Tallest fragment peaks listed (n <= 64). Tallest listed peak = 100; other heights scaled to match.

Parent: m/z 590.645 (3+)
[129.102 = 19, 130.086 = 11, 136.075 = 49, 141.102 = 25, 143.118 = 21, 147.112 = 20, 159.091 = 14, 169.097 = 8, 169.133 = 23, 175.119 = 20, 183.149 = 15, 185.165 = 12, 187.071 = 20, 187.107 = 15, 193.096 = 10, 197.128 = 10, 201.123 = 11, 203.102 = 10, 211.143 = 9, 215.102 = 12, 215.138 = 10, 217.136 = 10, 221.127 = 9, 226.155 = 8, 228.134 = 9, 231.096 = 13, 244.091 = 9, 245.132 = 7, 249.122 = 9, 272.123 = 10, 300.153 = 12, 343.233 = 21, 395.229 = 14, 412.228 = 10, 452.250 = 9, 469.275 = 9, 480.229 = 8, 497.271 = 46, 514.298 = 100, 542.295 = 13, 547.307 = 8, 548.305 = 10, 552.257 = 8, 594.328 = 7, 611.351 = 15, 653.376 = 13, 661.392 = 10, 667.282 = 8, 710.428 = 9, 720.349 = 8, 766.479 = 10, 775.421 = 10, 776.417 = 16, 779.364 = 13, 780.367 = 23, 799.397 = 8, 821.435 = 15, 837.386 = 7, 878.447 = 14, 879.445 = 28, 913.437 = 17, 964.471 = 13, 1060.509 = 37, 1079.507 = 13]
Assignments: 147.112 y1 +K, 395.229 y3 +TF, 542.295 y4 +F, 799.397 y6 +EQ, 913.437 y7 +N, 1060.509 y8 +F, 514.298 b4, 611.351 b5 +P, 129.102 y1-H2O, 130.086 y1-NH3, 497.271 b4-NH3, 594.328 b5-NH3
Interpretation: [Carbamidomethyl]-KTLNPVFNEQFTFK [45%]; else K[Carbamidomethyl]TLNPVFNEQFTFK [20%]
Precursor neutral mass: 1768.913 Da

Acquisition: Sampled organism(s): Mus musculus. The sample: genotype: wild type. Proteins were proteolysed with trypsin. Fragmentation: HCD; instrument: Q Exactive Plus.